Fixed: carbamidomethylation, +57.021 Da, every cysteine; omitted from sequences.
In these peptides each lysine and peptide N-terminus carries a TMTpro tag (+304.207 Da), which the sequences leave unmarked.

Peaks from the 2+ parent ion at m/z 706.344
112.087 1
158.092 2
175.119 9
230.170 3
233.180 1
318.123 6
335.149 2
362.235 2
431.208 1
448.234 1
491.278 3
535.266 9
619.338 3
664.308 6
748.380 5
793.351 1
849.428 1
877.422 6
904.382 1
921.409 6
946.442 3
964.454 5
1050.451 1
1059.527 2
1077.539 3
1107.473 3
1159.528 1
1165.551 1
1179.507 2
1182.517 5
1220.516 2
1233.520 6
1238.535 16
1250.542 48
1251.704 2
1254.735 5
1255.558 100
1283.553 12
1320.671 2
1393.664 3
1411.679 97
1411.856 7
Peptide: GEQEESLCR [very high, 99%]
Mods: only the fixed ones | Theoretical neutral mass: 1410.6734 Da | Bonds covered: 8 of 8 | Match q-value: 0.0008 | Protein match: Plectin isoform X1 (LOC103048428, A0A9F3QTW4) | Residues: 975-983 | Measured neutral mass: 1410.673 Da
Labelled peaks:
112.087  imm(R-NH3)
158.092  y1-NH3
175.119  y1
318.123  y2-NH3
335.149  y2
362.235  b1
431.208  y3-NH3
448.234  y3
491.278  b2
535.266  y4
619.338  b3
664.308  y5
748.380  b4
793.351  y6
849.428  a5
877.422  b5
904.382  y7-NH3
921.409  y7
946.442  b6-H2O
964.454  b6
1050.451  y8
1059.527  b7-H2O
1077.539  b7
1411.679  precursor

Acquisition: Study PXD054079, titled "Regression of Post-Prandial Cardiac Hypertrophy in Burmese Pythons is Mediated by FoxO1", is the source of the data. Origin (species): Python bivittatus. Sample conditions: material: heart ventricle tissue; mixed: pooled feeding timepoints (TMT multiplex). Peptides were generated by digestion with trypsin. Recorded on Q Exactive HF-X. The software merged each recognised isotope cluster into one peak at charge 1.